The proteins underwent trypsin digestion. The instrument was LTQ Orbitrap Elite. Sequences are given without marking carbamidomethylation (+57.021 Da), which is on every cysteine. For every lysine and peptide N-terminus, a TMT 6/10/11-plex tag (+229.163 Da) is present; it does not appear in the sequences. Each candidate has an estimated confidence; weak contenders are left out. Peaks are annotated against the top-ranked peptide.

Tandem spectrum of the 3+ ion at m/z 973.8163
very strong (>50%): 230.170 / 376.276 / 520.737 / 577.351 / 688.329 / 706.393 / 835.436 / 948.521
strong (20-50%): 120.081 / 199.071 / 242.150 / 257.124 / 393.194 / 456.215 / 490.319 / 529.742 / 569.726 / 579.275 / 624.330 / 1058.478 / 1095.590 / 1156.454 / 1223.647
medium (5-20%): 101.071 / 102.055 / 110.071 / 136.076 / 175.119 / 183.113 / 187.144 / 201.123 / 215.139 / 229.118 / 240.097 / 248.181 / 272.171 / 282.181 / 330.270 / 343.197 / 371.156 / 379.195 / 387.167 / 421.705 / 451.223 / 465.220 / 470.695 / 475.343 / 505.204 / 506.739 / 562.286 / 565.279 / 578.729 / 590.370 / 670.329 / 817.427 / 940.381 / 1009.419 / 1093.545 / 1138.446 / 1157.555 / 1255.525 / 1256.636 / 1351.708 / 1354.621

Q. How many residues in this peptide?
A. The peptide is 22 residues long.

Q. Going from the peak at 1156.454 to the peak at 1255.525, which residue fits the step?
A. gap=99.071; residue=valine (V); residue mass=99.068

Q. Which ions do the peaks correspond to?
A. 101.071 imm(Q), 102.055 imm(E), 120.081 imm(F), 183.113 internal-VT-18, 187.144 internal-TL-28, 201.123 internal-VT, 215.139 internal-TL, 229.118 internal-EV, 230.170 intact tag, 242.150 internal-LQ, 257.124 internal-QQ, 343.197 internal-TLQ, 371.156 internal-PGSE, 376.276 y_1, 490.319 y_2, 562.286 b_3, 577.351 y_3, 688.329 b_5-98, 706.393 y_4, 817.427 y_5-18, 835.436 y_5, 940.381 b_7, 948.521 y_6, 1058.478 b_9-98, 1095.590 y_7, 1138.446 b_9-18, 1156.454 b_9, 1157.555 b_10-98, 1223.647 y_8, 1255.525 b_10, 1351.708 y_9

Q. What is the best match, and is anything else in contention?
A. {"M(ox)NAGS(ph)PGSEVVTLQQFLEESNK": 0.99}

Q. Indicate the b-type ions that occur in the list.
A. b3, b7, b9 and b10.

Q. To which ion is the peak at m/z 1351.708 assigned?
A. The peak at m/z 1351.708 belongs to y_9, i.e. the last 9 residues (QQFLEESNK), charge 1+.

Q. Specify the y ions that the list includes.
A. y1, y2, y3, y4, y5, y6, y7, y8 and y9.

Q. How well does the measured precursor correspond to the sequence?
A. The error is +4.5 ppm relative to the theoretical m/z of 973.8119.